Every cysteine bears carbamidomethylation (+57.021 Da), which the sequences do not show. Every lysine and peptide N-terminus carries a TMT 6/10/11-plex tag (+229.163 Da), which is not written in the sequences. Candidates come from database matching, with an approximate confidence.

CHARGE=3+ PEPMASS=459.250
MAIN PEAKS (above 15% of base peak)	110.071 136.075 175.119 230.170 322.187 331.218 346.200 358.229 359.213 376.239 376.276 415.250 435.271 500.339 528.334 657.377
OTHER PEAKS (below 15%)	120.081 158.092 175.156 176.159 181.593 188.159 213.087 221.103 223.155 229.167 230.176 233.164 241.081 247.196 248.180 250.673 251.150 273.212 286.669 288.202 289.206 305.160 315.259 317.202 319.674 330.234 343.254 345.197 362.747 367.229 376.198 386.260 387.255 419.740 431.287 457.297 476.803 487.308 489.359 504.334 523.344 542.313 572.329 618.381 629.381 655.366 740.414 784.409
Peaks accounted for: {"230.170": "intact tag", "415.250": "b2", "110.071": "immonium H", "175.119": "y1", "358.229": "b1", "435.271": "y3", "528.334": "b3", "657.377": "b4", "500.339": "a3", "322.187": "y2", "572.329": "y4", "120.081": "immonium F", "629.381": "a4", "286.669": "y4(2+)", "158.092": "y1-17", "330.234": "a1", "251.150": "internal HL", "305.160": "y2-17", "223.155": "internal HL-28", "655.366": "y5-64", "740.414": "b5-64", "387.255": "a2", "784.409": "y6-64"}
Possible identities:
1) QGIEM(ox)HLFR [very high]
PTMs: oxidation on M5; Formula: C58[13C]4H99N16[15N]O16S; Theoretical neutral mass: 1374.7281 Da; Explained intensity: 58%; Bond coverage: 8 of 8; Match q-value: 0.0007

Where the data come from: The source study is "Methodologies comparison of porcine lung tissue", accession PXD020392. This sample is of Sus scrofa domesticus origin. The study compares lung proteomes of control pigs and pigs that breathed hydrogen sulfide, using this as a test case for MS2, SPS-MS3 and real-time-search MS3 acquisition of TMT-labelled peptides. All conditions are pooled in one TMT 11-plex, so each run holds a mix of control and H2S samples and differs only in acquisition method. Sample conditions: material: lung tissue; tmt mix: control and hydrogen sulfide inhalation lung samples; fraction: fraction 4. Protease used: trypsin. Data were collected with HCD fragmentation on Orbitrap Fusion Lumos.